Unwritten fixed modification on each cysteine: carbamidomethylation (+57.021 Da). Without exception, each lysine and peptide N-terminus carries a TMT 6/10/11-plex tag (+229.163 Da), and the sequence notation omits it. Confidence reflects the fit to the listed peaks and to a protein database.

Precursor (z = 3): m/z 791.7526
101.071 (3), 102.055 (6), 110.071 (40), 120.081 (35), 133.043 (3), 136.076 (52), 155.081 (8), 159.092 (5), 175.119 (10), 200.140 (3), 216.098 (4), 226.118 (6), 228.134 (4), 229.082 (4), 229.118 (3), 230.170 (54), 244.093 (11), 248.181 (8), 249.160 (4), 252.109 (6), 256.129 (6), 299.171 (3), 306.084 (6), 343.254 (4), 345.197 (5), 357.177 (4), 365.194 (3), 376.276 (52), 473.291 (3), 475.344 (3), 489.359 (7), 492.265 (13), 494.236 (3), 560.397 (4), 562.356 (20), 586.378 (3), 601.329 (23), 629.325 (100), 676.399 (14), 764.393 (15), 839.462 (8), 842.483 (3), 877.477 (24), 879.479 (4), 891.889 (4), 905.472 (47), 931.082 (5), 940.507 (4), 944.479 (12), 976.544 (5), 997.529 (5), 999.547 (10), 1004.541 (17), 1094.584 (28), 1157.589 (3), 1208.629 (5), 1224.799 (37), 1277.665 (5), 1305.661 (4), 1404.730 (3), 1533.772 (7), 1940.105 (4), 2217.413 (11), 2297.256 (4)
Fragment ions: 376.276 is y(1) +K, 562.356 is y(2) +W, 676.399 is y(3) +N, 839.462 is y(4) +Y, 940.507 is y(5) +T, 997.529 is y(6) +G, 1094.584 is y(7) +P, 345.197 is b(1) +D, 492.265 is b(2) +F, 629.325 is b(3) +H, 905.472 is b(5) +YI, 1004.541 is b(6) +V, 1208.629 is b(8) +FG, 601.329 is a(3), 877.477 is a(5), 976.544 is a(6), 155.081 is PG internal, 226.118 is GAP internal, 256.129 is PGT internal, 110.071 is immonium H, 120.081 is immonium F, 136.076 is immonium Y, 159.092 is immonium W, 230.170 is tag ion
Suggested sequence: DFHYIVFGAPGTYNWK
Reliability: high
Modifications: only the fixed ones
Formula: C110[13C]8H163N23[15N]2O27
Calculated mass: 2372.2359 Da
Protein match: Integrin alpha-6 (ITGA6, P23229)
Position in protein: 199-214
Species: Homo sapiens

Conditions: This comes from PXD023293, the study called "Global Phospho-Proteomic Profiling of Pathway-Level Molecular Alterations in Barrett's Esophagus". The specimen is from Homo sapiens. Recorded for this sample: material: esophageal biopsy; multiplexed: Barrett's esophagus, paired adjacent normal and non-Barrett's control biopsies. The sample was digested using trypsin. Data acquired on Q Exactive HF-X. These are deconvoluted peaks, so an ion of higher charge, the precursor included, can appear at its 1+ m/z.